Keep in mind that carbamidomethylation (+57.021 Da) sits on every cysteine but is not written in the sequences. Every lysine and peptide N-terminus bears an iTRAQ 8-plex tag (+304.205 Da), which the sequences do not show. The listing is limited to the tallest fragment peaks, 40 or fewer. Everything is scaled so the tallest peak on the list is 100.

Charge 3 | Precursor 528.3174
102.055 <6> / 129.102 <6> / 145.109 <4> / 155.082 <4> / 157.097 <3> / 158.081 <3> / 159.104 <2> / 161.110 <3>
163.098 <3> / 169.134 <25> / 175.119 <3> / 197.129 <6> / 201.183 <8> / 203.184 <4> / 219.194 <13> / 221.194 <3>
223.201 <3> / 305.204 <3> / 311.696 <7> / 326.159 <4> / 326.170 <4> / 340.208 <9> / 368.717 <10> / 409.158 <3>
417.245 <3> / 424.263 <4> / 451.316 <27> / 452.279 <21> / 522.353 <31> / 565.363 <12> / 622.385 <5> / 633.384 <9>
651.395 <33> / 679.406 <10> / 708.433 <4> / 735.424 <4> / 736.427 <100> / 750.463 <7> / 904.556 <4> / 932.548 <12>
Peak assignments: 451.316 [y1] | 522.353 [y2] | 651.395 [y3] | 750.463 [y4] | 424.263 [y5++] | 452.279 [b1] | 565.363 [b2] | 622.385 [b3] | 679.406 [b4] | 736.427 [b5] | 932.548 [b7] | 633.384 [y3-H2O] | 708.433 [a5] | 904.556 [a7] | 155.082 [internal-GP] | 169.134 [internal-PV-CO] | 197.129 [internal-PV] | 326.170 [internal-PVE] | 102.055 [immonium E]
Proposed sequence: FLGGGPVEAK
Reliability: 0.99
Molecular formula: C59[13C]14H119N17[15N]2O19
Theoretical neutral mass: 1581.9340 Da
Mass error: -2.3 ppm
Matched intensity: 76%
Bonds covered: 9 of 9
Observed mass: 1581.930 Da
Residues whose order the peaks leave open: none

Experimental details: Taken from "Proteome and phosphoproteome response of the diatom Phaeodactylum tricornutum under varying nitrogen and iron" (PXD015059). Biological source: Phaeodactylum tricornutum. The sample: material: cells; fraction: fraction 4. Acquisition was done on LTQ Orbitrap Velos.